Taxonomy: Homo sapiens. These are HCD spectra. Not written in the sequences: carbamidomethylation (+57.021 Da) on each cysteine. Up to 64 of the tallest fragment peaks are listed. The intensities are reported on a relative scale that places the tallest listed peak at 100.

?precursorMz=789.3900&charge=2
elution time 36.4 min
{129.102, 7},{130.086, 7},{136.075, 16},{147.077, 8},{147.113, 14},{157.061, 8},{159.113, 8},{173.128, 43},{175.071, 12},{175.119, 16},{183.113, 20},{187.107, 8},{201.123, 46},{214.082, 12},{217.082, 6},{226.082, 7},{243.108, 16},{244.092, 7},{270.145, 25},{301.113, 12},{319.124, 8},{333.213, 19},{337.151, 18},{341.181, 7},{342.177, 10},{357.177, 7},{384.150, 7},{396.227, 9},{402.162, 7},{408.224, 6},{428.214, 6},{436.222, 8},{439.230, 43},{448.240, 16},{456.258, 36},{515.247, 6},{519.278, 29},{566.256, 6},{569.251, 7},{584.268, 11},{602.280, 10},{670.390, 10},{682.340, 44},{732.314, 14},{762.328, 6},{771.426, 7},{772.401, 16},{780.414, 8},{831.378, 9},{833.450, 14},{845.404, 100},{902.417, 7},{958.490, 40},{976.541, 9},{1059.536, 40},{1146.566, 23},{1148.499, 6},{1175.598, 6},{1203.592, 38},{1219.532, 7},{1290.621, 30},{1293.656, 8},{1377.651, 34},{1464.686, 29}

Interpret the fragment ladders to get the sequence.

The precursor at m/z 789.3900, charge 2+, has a neutral mass of 1576.765 Da.

y series, read from the C-terminus, starting from water plus a proton (19.018):
y1 147.113: +128.095 = K
y3 333.213: +186.100 = a gap that may be S + V (this step gives no order)
y4 448.240: +115.027 = D
y5 519.278: +71.038 = A
y6 682.340: +163.062 = Y
y7 845.404: +163.064 = Y
y8 958.490: +113.086 = L/I
y9 1059.536: +101.046 = T
y10 1146.566: +87.030 = S
y11 1203.592: +57.026 = G
y12 1290.621: +87.029 = S
y13 1377.651: +87.030 = S
y14 1464.686: +87.035 = S
Step from the last y ion to MH+: 113.09 = L/I

These singly charged ions give only part of the sequence: LSSSGSTLYYAD[186.100 Da]K. Any L could be I.

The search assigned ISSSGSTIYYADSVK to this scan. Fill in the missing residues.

Gap 186.100 -> SV (186.100)
The peptide's calculated mass is 1576.762 Da.

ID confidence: 99%
Peaks accounted for: y1-H2O 129.102, y1-NH3 130.086, immonium Y 136.075, internal-SS-CO 147.077, y1 147.113, internal-SS-H2O 157.061, internal-SV-CO 159.113, a2 173.128, internal-SS 175.071, b2-H2O 183.113, internal-SV 187.107, b2 201.123, b3-H2O 270.145, internal-SSSG 319.124, y3 333.213, b4-H2O 357.177, y4 448.240, y5 519.278, b7-H2O 602.280, y6 682.340, y7 845.404, y8 958.490, y9 1059.536, y10 1146.566, y11 1203.592, y12 1290.621, y13 1377.651, y14 1464.686